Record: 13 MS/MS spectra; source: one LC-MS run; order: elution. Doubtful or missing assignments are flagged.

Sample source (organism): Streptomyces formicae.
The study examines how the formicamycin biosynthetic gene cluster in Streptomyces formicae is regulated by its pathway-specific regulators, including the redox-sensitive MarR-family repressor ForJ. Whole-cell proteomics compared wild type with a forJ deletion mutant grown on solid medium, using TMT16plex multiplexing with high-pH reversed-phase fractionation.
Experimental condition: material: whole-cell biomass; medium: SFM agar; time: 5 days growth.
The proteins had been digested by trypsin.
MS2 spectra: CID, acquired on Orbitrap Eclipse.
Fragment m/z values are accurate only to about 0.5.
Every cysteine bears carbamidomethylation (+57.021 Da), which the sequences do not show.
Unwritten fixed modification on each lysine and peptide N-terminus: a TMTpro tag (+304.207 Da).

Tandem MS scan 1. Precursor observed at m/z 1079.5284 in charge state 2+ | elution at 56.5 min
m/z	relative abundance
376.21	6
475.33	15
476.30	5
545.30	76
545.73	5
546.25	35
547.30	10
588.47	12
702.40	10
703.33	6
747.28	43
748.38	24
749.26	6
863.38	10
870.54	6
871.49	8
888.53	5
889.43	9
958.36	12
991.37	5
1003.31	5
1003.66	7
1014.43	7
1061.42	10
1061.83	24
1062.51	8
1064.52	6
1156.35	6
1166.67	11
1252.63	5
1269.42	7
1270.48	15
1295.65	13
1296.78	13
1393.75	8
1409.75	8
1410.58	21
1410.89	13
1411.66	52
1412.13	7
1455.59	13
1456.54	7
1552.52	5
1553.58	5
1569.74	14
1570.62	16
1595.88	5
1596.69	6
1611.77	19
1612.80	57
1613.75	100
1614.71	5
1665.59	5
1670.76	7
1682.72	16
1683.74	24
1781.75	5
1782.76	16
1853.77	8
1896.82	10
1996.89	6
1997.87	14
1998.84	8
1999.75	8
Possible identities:
#1 AVINSVN[Deamidated]YEDSDGPESR selected as M+1 | probable
PTMs: deamidation on N7; Monoisotopic mass: 2156.0194 Da; From protein: Methionine synthase (KY5_1460c, A0A291Q4M2)
Labelled peaks:
545.30 → y_5
747.28 → y_7
991.37 → y_9
1269.42 → y_11
1455.59 → y_13
1569.74 → y_14
1682.72 → y_15
1781.75 → y_16
376.21 → b_1
475.33 → b_2
588.47 → b_3
702.40 → b_4
888.53 → b_6
1003.66 → b_7
1166.67 → b_8
1295.65 → b_9
1410.58 → b_10
1612.80 → b_12
1252.63 → y_11-NH3
870.54 → b_6-H2O
871.49 → b_6-NH3
1393.75 → b_10-NH3
1595.88 → b_12-NH3
476.30 → b_2 M+1
703.33 → b_4 M+1
748.38 → y_7 M+1
1296.78 → b_9 M+1
1456.54 → y_13 M+1
1570.62 → y_14 M+1

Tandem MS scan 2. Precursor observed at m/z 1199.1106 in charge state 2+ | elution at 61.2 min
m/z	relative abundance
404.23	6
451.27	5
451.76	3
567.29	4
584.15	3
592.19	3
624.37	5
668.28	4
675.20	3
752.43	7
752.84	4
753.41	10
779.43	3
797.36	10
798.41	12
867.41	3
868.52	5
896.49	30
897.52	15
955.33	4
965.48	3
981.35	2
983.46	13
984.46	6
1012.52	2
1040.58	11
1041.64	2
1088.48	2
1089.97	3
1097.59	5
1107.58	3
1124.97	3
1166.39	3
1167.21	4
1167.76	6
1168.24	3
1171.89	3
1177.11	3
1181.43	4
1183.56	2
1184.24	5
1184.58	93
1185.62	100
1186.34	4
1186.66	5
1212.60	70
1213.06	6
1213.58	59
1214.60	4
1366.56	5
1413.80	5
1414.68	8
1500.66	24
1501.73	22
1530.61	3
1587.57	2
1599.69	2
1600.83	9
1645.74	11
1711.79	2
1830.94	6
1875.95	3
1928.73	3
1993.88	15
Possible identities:
#1 VYTEVSGGDPGYDETAK selected as M+1 | confident
PTMs: only the fixed ones; Monoisotopic mass: 2395.2040 Da; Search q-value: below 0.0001; From protein: Putative membrane protein (KY5_7092c, A0A291QJW4)
Labelled peaks:
451.27 → y_1
752.43 → y_4
867.41 → y_5
1184.58 → y_8
1413.80 → y_11
1500.66 → y_12
1599.69 → y_13
404.23 → b_1
567.29 → b_2
668.28 → b_3
797.36 → b_4
896.49 → b_5
983.46 → b_6
1040.58 → b_7
1097.59 → b_8
1212.60 → b_9
1366.56 → b_11
1711.79 → y_14-NH3
779.43 → b_4-H2O
965.48 → b_6-H2O
868.52 → a_5
897.52 → b_5 M+1
984.46 → b_6 M+1
1041.64 → b_7 M+1
1501.73 → y_12 M+1

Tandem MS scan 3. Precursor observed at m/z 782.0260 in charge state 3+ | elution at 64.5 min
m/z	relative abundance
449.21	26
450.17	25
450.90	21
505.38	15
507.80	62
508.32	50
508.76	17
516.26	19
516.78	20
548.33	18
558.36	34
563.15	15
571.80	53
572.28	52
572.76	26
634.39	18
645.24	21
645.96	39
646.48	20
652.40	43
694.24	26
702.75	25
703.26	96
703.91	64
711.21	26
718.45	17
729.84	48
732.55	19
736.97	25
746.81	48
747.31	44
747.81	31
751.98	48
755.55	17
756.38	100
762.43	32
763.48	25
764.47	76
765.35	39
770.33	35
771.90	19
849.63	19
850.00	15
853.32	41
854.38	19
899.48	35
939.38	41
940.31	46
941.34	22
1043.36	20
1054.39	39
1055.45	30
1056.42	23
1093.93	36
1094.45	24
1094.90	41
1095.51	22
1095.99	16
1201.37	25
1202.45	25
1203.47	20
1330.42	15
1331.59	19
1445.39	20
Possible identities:
#1 LGTWHDQFDSSGCVGCGR selected as M+1 | confident
PTMs: only the fixed ones; Monoisotopic mass: 2342.0493 Da; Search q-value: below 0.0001; From protein: Ferredoxin (KY5_7221, A0A291QKK6)
Labelled peaks:
449.21 → y_4
939.38 → y_9
1054.39 → y_10
1201.37 → y_11
762.43 → b_4
899.48 → b_5
507.80 → b_6 2+
571.80 → b_7 2+
645.24 → b_8 2+
703.26 → b_9 2+
746.81 → b_10 2+
747.31 → y_7-H2O
558.36 → b_3-H2O
548.33 → y_5 or a_3
1055.45 → y_10 M+1

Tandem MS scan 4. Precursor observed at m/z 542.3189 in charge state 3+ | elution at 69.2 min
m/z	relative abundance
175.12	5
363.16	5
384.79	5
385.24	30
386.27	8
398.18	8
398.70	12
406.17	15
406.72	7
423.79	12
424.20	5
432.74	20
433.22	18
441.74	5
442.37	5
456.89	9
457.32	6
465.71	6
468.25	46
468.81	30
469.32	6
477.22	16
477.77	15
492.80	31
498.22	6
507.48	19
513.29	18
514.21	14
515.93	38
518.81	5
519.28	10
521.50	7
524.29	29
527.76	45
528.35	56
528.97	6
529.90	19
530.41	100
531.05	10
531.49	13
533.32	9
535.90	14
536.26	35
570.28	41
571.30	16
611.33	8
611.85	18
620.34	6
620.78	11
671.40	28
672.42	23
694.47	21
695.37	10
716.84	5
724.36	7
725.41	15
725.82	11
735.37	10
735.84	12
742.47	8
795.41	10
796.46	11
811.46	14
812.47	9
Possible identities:
#1 LLYTSATGQPIR selected as M+1 | confident
PTMs: only the fixed ones; Monoisotopic mass: 1622.9316 Da; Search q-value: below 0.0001; From protein: Phage integrase family protein (KY5_2584, A0A291Q7M3)
Labelled peaks:
175.12 → y_1
385.24 → y_3
513.29 → y_4
570.28 → y_5
671.40 → y_6
742.47 → y_7
465.71 → y_9 2+
694.47 → b_3
795.41 → b_4
477.22 → b_6 2+
527.76 → b_7 2+
620.34 → b_9 2+
724.36 → y_7-H2O
468.25 → b_6-H2O 2+
518.81 → b_7-H2O 2+
611.33 → b_9-H2O 2+
725.41 → b_11 2+ or y_7-NH3
536.26 → parent-H2O 3+
386.27 → y_3 M+1
571.30 → y_5 M+1
695.37 → b_3 M+1

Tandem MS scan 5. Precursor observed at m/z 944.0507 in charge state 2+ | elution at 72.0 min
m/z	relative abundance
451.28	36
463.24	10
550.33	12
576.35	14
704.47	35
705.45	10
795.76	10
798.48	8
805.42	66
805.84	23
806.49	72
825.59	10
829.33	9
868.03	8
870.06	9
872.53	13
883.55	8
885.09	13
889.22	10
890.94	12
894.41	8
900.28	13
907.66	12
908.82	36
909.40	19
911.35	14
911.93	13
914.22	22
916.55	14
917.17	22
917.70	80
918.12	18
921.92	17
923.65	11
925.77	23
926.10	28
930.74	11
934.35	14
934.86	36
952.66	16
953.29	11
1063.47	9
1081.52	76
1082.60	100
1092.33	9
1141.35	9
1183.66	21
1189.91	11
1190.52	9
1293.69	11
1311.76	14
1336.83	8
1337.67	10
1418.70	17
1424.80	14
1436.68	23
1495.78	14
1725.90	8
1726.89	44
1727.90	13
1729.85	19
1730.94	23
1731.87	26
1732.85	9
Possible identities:
#1 SALQ[Deamidated]TEFPASVK | likely
#2 SALQTEFPASVK selected as M+1 | unlikely
A deamidated peptide is hard to tell from a heavier isotope of the unmodified one.
From protein: Alpha-glucosides-binding periplasmic protein AglE (KY5_3136, A0A291Q9P4)
Labelled peaks, taking the likeliest candidate:
451.28 → y_1
550.33 → y_2
805.42 → y_5
952.66 → y_6
1081.52 → y_7
1311.76 → y_9
1424.80 → y_10
1495.78 → y_11
463.24 → b_2
576.35 → b_3
806.49 → b_5
1082.60 → b_7
1337.67 → b_10
1436.68 → b_11
1293.69 → y_9-H2O
1418.70 → b_11-H2O
934.86 → parent-H2O 2+

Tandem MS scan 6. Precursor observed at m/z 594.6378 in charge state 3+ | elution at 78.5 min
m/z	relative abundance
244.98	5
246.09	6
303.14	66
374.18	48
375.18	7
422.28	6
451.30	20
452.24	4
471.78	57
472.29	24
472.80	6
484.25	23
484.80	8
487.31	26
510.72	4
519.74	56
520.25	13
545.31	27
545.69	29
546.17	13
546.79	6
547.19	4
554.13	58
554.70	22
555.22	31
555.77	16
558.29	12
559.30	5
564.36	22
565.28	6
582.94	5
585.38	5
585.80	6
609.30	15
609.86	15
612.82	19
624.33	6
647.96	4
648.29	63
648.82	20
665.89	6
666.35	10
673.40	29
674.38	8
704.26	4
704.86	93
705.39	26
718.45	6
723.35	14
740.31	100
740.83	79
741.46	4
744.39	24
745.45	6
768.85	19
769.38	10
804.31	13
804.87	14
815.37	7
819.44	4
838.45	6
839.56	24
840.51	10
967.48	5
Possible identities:
#1 GFDVDEAADALAGAR | confident
PTMs: only the fixed ones; Monoisotopic mass: 1780.8916 Da; Precursor error: -0.0 ppm; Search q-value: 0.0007; From protein: Methylthioribose-1-phosphate isomerase (mtnA, A0A291Q9K0)
Labelled peaks:
246.09 → y_2
303.14 → y_3
374.18 → y_4
487.31 → y_5
558.29 → y_6
673.40 → y_7
744.39 → y_8
815.37 → y_9
624.33 → b_3
723.35 → b_4
838.45 → b_5
967.48 → b_6
484.25 → b_6 2+
519.74 → b_7 2+
612.82 → b_9 2+
648.29 → b_10 2+
704.86 → b_11 2+
740.31 → b_12 2+
768.85 → b_13 2+
804.87 → b_14 2+
510.72 → b_7-H2O 2+
375.18 → y_4 M+1
559.30 → y_6 M+1
674.38 → y_7 M+1
745.45 → y_8 M+1

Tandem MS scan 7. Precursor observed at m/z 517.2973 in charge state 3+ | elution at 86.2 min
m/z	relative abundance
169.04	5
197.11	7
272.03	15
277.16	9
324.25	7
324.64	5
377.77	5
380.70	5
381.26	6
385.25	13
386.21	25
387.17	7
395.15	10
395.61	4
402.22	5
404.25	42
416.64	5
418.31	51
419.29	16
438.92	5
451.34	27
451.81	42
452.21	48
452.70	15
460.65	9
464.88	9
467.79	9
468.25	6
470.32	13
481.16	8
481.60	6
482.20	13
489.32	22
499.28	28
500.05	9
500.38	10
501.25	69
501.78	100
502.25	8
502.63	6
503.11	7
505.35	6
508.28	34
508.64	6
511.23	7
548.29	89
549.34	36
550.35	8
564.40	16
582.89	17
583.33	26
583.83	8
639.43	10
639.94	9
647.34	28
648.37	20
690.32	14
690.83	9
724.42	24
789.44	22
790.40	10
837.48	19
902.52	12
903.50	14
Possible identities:
#1 YYSALVYLPR selected as M+1 | confident
PTMs: only the fixed ones; Monoisotopic mass: 1547.8673 Da; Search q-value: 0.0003
Labelled peaks:
272.03 → y_2
385.25 → y_3
548.29 → y_4
647.34 → y_5
324.25 → y_5 2+
380.70 → y_6 2+
468.25 → b_1
789.44 → b_4
902.52 → b_5
452.21 → b_5 2+
501.78 → b_6 2+
582.89 → b_7 2+
639.43 → b_8 2+
690.32 → a_3
511.23 → parent-H2O 3+
549.34 → y_4 M+1
790.40 → b_4 M+1

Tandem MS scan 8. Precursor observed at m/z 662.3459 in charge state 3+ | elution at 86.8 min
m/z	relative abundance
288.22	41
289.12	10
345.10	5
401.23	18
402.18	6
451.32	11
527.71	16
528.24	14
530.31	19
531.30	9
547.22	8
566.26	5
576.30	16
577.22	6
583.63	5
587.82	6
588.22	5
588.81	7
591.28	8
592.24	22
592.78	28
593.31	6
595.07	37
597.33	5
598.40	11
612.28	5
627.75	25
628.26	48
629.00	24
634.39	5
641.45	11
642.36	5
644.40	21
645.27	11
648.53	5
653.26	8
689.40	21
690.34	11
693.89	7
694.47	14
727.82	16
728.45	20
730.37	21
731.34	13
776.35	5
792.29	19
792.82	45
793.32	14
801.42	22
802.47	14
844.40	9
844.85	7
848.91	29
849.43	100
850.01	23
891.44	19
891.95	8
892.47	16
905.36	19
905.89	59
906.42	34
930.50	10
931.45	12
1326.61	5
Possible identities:
#1 DGVISDYEAAEELIR selected as M+1 | confident
PTMs: only the fixed ones; Monoisotopic mass: 1983.0121 Da; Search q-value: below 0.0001; From protein: Cell shape-determining protein MreB (mreB, A0A291Q8D3)
Labelled peaks:
288.22 → y_2
401.23 → y_3
530.31 → y_4
730.37 → y_6
801.42 → y_7
930.50 → y_8
547.22 → y_9 2+
648.53 → y_11 2+
576.30 → b_3
689.40 → b_4
776.35 → b_5
891.44 → b_6
527.71 → b_7 2+
592.78 → b_8 2+
628.26 → b_9 2+
727.82 → b_11 2+
792.82 → b_12 2+
848.91 → b_13 2+
905.89 → b_14 2+
402.18 → y_3 M+1
577.22 → b_3 M+1
690.34 → b_4 M+1
802.47 → y_7 M+1

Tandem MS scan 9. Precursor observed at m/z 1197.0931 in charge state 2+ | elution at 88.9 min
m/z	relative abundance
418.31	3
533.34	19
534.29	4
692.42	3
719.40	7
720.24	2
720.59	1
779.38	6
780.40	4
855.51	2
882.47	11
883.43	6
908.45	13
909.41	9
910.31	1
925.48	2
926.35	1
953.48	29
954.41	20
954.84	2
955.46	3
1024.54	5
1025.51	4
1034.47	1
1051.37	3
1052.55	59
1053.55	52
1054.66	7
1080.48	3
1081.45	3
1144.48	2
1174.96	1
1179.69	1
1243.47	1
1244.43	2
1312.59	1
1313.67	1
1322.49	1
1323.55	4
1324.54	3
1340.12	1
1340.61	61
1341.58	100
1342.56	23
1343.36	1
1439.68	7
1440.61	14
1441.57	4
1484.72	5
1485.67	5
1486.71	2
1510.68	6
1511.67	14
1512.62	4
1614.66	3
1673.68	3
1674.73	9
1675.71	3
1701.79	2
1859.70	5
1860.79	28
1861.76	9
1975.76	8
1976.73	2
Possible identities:
#1 LDWYAVPYGDESPVTGYR selected as M+1 | confident
PTMs: only the fixed ones; Monoisotopic mass: 2391.1708 Da; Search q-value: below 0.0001; From protein: Ring canal kelch-like protein (KY5_0169, A0A291Q108)
Labelled peaks:
692.42 → y_6
779.38 → y_7
908.45 → y_8
1080.48 → y_10
1340.61 → y_12
1439.68 → y_13
1510.68 → y_14
1673.68 → y_15
418.31 → b_1
533.34 → b_2
719.40 → b_3
882.47 → b_4
953.48 → b_5
1052.55 → b_6
1484.72 → b_10
1323.55 → y_12-NH3
1024.54 → a_6
534.29 → b_2 M+1
720.24 → b_3 M+1
883.43 → b_4 M+1
909.41 → y_8 M+1
954.41 → b_5 M+1
1324.54 → y_12-NH3 M+1
1485.67 → b_10 M+1

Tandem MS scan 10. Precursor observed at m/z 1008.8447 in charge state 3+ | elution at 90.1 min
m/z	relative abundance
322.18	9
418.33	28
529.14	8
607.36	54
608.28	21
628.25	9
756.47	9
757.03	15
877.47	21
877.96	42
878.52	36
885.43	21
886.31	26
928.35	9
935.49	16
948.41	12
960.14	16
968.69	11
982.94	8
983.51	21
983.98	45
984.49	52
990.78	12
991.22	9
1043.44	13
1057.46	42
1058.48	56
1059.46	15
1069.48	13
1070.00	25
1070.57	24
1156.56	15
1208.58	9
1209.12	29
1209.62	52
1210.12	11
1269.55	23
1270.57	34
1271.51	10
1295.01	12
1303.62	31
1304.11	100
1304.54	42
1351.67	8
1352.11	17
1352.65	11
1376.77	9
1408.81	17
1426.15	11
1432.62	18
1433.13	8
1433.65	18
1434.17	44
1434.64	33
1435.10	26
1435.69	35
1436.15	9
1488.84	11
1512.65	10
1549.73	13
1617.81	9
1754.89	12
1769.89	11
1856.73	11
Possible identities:
#1 LPPLRPFEGAELEPDGDYDGVEFR selected as M+2 | probable
PTMs: only the fixed ones; Monoisotopic mass: 3021.5045 Da; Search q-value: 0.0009; From protein: Pentapeptide repeat family protein (KY5_3699c, A0A291QB60)
Labelled peaks:
322.18 → y_2
607.36 → y_5
885.43 → y_7
1057.46 → y_9
1269.55 → y_11
418.33 → b_1
877.96 → b_13 2+
983.98 → b_15 2+
1070.00 → b_17 2+
1208.58 → b_19 2+
1351.67 → b_22 2+
756.47 → y_13 2+ or b_11 2+
608.28 → y_5 M+1

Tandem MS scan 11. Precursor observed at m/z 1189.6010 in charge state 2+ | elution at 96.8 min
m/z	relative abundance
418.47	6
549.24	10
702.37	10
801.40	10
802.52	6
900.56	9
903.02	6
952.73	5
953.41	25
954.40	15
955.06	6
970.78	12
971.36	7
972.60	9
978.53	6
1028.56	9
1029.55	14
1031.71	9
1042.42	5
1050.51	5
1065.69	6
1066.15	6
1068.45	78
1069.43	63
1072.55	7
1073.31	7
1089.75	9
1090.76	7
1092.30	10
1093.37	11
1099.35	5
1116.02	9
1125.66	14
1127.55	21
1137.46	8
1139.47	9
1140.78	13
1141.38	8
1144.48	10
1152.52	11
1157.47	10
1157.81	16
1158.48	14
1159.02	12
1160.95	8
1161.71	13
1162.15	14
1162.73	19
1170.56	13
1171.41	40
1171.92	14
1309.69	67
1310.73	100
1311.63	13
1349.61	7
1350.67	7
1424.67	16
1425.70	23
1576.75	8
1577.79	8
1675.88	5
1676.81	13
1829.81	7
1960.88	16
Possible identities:
#1 LMCEDDPALGAVVGQWVGR selected as M+1 | confident
PTMs: only the fixed ones; Monoisotopic mass: 2376.1891 Da; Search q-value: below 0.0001; From protein: cAMP-binding proteins-catabolite gene activator and regulatory subunit of cAMP-dependent protein kinase (KY5_7547, A0A291QM98)
Labelled peaks:
702.37 → y_6
801.40 → y_7
900.56 → y_8
1028.56 → y_10
1141.38 → y_11
1309.69 → y_13
1424.67 → y_14
418.47 → b_1
549.24 → b_2
953.41 → b_5
1068.45 → b_6
1349.61 → b_9
1576.75 → b_12
1675.88 → b_13
1050.51 → b_6-H2O
1137.46 → a_7
802.52 → y_7 M+1
954.40 → b_5 M+1
1069.43 → b_6 M+1
1350.67 → b_9 M+1
1577.79 → b_12 M+1

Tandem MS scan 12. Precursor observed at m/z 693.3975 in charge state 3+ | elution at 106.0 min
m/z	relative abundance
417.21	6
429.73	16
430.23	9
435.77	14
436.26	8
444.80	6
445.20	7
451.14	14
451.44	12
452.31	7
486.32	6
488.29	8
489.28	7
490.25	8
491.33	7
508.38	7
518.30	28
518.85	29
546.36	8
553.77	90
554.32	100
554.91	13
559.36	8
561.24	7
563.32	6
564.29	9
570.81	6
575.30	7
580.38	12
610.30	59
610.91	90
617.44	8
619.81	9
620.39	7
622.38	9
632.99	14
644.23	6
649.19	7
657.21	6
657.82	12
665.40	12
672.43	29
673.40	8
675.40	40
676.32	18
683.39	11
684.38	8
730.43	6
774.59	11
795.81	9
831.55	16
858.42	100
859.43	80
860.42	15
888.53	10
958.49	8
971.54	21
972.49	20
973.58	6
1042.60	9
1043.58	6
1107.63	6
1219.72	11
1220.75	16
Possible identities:
#1 LGAALTGFALPWSAEIR selected as M+1 | confident
PTMs: only the fixed ones; Monoisotopic mass: 2076.1693 Da; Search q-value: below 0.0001; From protein: Polyketide synthase (KY5_6753, A0A291QJ79)
Labelled peaks:
417.21 → y_3
488.29 → y_4
575.30 → y_5
858.42 → y_7
429.73 → y_7 2+
971.54 → y_8
486.32 → y_8 2+
1042.60 → y_9
546.36 → b_3
617.44 → b_4
730.43 → b_5
831.55 → b_6
888.53 → b_7
554.32 → b_9 2+
1219.72 → b_10
610.30 → b_10 2+
795.81 → b_13 2+
665.40 → y_12-H2O 2+
518.30 → b_8 2+ or a_3
1043.58 → y_9 M+1

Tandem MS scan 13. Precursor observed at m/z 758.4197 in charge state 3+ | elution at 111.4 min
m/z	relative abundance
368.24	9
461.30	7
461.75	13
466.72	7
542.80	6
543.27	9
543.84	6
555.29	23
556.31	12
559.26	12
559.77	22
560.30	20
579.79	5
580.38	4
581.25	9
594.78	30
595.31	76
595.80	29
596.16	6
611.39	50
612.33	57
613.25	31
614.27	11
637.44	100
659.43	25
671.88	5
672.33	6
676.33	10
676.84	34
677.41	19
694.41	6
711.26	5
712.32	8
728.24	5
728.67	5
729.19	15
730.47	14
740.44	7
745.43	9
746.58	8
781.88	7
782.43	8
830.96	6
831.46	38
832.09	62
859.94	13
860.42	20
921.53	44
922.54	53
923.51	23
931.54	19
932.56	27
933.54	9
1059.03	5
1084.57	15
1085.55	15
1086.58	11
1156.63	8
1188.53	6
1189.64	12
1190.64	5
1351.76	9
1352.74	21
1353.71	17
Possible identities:
#1 LDVLWWAYPLVGPGPER selected as M+1 | probable
PTMs: only the fixed ones; Monoisotopic mass: 2271.2377 Da; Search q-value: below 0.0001; From protein: PAS domain-containing protein (KY5_6797, A0A291QK52)
Labelled peaks:
555.29 → y_5
612.33 → y_6
711.26 → y_7
921.53 → y_9
461.75 → y_9 2+
1084.57 → y_10
543.27 → y_10 2+
745.43 → b_4
931.54 → b_5
1188.53 → b_7
1351.76 → b_8
676.84 → b_8 2+
831.46 → b_11 2+
859.94 → b_12 2+
694.41 → y_7-NH3
595.31 → y_6-NH3 or b_7 2+